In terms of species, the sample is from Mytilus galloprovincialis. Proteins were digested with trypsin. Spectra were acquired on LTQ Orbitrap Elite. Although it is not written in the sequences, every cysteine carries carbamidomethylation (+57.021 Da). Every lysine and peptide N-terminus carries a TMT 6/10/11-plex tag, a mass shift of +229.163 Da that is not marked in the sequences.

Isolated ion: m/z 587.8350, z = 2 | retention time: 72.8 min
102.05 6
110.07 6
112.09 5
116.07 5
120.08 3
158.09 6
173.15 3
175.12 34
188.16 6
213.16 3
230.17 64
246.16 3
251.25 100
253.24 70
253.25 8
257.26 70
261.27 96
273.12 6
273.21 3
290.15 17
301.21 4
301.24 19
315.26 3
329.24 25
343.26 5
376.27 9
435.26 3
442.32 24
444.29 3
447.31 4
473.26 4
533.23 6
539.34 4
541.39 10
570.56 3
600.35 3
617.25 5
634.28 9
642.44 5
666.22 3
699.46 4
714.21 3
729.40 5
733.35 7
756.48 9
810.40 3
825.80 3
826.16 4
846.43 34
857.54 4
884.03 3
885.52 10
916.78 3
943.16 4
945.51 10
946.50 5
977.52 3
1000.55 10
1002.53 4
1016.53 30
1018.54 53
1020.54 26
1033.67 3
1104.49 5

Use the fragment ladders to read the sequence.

The neutral mass is 1173.655 Da for the 2+ precursor at m/z 587.8350.

Reading from the C-terminal end, the y series starts at water plus a proton (19.018):
y1 175.12: +156.10 = R
y2 290.15: +115.03 = D
y? 533.23: +243.08 = tentatively D + Q, or E + N, order unknown
y? 634.28: +101.05 = T
y? 733.35: +99.07 = V
y? 846.43: +113.08 = L/I
Delta (MH+ - last y): 328.23 = V with the terminal +229.16

For the b series, read from the N-terminus and start from a proton (1.007):
b1 329.24: +328.23 = V with the terminal +229.16
b2 442.32: +113.08 = L/I
b3 541.39: +99.07 = V
b4 642.44: +101.05 = T
b5 699.46: +57.02 = G
b6 756.48: +57.02 = G
b7 885.52: +129.04 = E
b8 1000.55: +115.03 = D
MH+ less water exceeds the last b ion by 156.10, corresponding to R

The peptide VLVTGGEDR is the match, with a theoretical mass of 1173.656 Da. Caveat: nothing in these steps tells L from I.

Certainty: 99%
Assigned peaks: 102.05 immonium E, 112.09 immonium R-NH3, 158.09 y1-NH3+, 175.12 y1+, 230.17 whole tag, 273.12 y2-NH3+, 290.15 y2+, 301.24 a1+, 329.24 b1+, 442.32 b2+, 533.23 y5+, 541.39 b3+, 617.25 y6-NH3+, 634.28 y6+, 642.44 b4+, 699.46 b5+, 733.35 y7+, 756.48 b6+, 846.43 y8+, 885.52 b7+, 1000.55 b8+